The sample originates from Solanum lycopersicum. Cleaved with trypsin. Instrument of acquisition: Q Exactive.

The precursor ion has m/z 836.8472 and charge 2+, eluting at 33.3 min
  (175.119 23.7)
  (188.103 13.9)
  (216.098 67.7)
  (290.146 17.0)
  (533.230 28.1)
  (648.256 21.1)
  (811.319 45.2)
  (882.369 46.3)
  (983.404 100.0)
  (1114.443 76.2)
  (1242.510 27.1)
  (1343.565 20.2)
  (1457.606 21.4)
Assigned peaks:
175.119,y1
290.146,y2
533.230,y4
648.256,y5
811.319,y6
983.404,y8
1114.443,y9
1242.510,y10
1343.565,y11
1457.606,y12
216.098,b2
188.103,a2
Candidates:
1. NTNTQMTAYDQDDR: very high
PTMs: none; Calculated mass: 1671.6795 Da; Error: +0.2 ppm; Matched intensity: 91%; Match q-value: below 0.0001; Measured neutral mass: 1671.680 Da; Residues whose order the peaks leave open: N1-T2, T7-A8, Q11-D12